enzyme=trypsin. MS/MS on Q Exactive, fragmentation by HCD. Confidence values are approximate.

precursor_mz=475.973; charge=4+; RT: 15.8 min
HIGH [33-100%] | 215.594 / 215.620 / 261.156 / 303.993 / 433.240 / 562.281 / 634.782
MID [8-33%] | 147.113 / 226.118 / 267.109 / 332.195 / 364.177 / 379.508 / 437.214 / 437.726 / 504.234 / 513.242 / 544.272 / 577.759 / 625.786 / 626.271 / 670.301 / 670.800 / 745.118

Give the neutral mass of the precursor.
The expression (m/z − 1.00728) × 4 evaluates to 1899.863 Da.

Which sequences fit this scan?
- HEVAKPEM(ox)SENAETANK (99%)

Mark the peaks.
147.113 is y1, 261.156 is y2, 267.109 is b2, 332.195 is y3, 433.240 is y4, 437.214 is b4, 504.234 is b9-18(2+), 513.242 is b9(2+), 544.272 is y5-18, 562.281 is y5, 577.759 is b10(2+), 626.271 is b11-17(2+), 634.782 is b11(2+), 670.301 is b12(2+), 670.800 is b12(2+) 13C

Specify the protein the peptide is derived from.
LIM domain and actin binding 1 (LIMA1, A0A3Q1MSV9), residues 170 to 186.

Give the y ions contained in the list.
y1, y2, y3, y4 and y5.